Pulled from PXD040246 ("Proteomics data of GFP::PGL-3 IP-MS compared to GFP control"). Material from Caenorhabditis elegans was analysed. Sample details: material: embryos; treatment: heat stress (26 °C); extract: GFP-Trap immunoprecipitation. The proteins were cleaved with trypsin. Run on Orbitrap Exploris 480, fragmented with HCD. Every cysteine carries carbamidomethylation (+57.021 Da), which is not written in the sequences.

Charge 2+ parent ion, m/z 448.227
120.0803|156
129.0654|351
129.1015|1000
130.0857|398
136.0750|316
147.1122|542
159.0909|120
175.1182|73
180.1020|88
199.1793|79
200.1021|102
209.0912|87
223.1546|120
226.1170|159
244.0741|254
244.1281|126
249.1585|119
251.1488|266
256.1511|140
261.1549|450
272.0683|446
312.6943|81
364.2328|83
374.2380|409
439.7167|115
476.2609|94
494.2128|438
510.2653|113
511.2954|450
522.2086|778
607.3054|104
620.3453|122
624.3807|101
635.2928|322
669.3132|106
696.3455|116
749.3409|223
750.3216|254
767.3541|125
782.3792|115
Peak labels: {"129.10": "y1-H2O", "130.09": "y1-NH3", "147.11": "y1", "223.15": "int(LH-CO)", "244.07": "a2", "244.13": "y2-NH3", "251.15": "int(LH)", "256.15": "y4²⁺", "261.15": "y2", "272.07": "b2", "312.69": "y5²⁺", "364.23": "int(LHL)", "374.24": "y3", "439.72": "prec-NH3²⁺", "494.21": "a4", "511.30": "y4", "522.21": "b4", "624.38": "y5", "635.29": "b5", "749.34": "b6"}
Peptide call: (pyro)-QCLHLNK
Confidence: 99%
Modifications: cyclisation to pyroglutamate on the N-terminus | Calculated monoisotopic mass: 894.4382 Da | Share of listed intensity explained: 71% | Cleavages seen: 5 of 6 | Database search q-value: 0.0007 | Species: Caenorhabditis elegans